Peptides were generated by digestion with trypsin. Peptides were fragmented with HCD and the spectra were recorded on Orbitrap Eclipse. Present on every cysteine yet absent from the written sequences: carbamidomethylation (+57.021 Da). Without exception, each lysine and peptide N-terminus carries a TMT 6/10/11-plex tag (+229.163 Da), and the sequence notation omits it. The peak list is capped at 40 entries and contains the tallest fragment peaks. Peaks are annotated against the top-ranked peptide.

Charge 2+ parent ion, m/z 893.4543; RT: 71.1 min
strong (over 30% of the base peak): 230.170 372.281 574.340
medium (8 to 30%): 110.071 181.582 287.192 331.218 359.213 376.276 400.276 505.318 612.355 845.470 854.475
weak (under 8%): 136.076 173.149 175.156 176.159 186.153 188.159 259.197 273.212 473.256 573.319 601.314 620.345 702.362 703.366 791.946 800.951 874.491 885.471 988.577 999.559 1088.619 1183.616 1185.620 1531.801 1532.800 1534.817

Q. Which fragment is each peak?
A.
| m/z | ion |
|---|---|
| 376.276 | y1 |
| 505.318 | y2 |
| 620.345 | y3 |
| 359.213 | b1 |
| 473.256 | b2 |
| 601.314 | b3 |
| 702.362 | b4 |
| 1183.616 | b9-H3PO4 |
| 331.218 | a1 |
| 573.319 | a3 |
| 230.170 | tag ion |

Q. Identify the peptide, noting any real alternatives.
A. ENQTIS(ph)LADEK
Conf.: fairly high, 95%

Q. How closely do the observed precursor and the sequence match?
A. The calculated m/z comes out at 893.4554, for an error of -1.3 ppm.

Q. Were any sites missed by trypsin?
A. The peptide contains none.